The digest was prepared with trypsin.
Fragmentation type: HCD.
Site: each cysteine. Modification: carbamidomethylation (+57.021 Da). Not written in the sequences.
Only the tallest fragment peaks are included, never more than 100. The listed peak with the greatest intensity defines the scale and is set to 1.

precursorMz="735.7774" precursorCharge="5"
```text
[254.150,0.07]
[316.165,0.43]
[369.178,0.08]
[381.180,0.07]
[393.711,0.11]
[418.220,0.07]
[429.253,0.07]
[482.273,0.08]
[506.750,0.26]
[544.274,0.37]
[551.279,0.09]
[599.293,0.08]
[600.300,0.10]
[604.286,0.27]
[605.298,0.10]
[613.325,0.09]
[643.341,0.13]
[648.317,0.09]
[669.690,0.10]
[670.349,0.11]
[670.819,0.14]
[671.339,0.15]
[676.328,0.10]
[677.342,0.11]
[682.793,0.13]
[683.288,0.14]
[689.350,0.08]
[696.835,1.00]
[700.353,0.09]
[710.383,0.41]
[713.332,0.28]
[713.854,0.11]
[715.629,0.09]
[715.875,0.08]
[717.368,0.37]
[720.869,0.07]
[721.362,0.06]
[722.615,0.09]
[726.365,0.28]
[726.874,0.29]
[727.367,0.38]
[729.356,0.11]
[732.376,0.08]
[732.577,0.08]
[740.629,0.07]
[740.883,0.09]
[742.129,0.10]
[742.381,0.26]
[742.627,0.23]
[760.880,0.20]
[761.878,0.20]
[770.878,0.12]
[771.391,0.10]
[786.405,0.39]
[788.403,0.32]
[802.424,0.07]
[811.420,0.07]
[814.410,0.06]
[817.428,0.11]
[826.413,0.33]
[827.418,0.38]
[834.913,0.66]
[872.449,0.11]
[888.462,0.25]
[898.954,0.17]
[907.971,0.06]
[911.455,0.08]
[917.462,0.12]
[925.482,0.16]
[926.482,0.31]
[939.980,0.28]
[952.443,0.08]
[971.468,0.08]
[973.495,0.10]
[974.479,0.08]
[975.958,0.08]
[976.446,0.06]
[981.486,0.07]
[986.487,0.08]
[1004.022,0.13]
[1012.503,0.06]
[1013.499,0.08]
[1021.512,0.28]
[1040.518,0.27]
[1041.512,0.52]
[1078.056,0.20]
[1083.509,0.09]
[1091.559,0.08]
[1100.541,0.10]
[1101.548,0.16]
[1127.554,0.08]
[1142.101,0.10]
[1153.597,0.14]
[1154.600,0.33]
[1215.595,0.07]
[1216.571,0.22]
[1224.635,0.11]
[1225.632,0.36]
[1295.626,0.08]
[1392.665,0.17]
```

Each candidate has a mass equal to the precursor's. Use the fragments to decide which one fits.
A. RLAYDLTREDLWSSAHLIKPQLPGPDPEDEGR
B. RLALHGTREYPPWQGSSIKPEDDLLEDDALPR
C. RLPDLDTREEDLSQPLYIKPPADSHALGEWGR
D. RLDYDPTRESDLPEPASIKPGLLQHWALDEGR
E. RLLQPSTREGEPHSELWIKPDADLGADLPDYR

C fits best.

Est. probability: 0.99
Labelled peaks: 418.220 [y3] | 604.286 [y5] | 717.368 [y6] | 788.403 [y7] | 1012.503 [y9] | 506.750 [y9++] | 1295.626 [y12] | 648.317 [y12++] | 1392.665 [y13] | 696.835 [y13++] | 760.880 [y14++] | 817.428 [y15++] | 898.954 [y16++] | 1004.022 [y18++] | 669.690 [y18+++] | 482.273 [b4] | 710.383 [b6] | 811.420 [b7] | 1225.632 [b10] | 670.819 [b11++] | 727.367 [b12++] | 770.878 [b13++] | 834.913 [b14++] | 939.980 [b16++] | 1021.512 [b17++] | 1078.056 [b18++] | 1142.101 [b19++] | 888.462 [b23+++] | 917.462 [b24+++] | 700.353 [y6-NH3] | 771.391 [y7-NH3] | 761.878 [b13-H2O++] | 826.413 [b14-NH3++] | 732.376 [prec-NH3^5] | 381.180 [internal PPAD] | 732.577 [prec-NH3^5 iso1]